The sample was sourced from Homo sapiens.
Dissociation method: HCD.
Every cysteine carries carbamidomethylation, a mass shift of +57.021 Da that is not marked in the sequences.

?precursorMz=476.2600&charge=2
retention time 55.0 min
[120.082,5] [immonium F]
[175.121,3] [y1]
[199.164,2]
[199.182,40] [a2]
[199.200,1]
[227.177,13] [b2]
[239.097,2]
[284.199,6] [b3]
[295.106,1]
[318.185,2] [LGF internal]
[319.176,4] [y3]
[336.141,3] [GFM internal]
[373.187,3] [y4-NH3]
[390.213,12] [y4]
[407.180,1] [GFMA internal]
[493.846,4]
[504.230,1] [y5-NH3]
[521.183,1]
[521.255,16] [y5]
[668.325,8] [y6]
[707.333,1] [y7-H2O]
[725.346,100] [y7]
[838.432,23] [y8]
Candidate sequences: {"ILGFMAGSR": "very strong, 99%"}
Mods: none
Precursor error: +4.9 ppm
Explained intensity: 96%
Cleavages seen: 7 of 8
Protein's organism: Homo sapiens
Neutral mass: 950.505 Da
Stretches of unproven order: G7-S8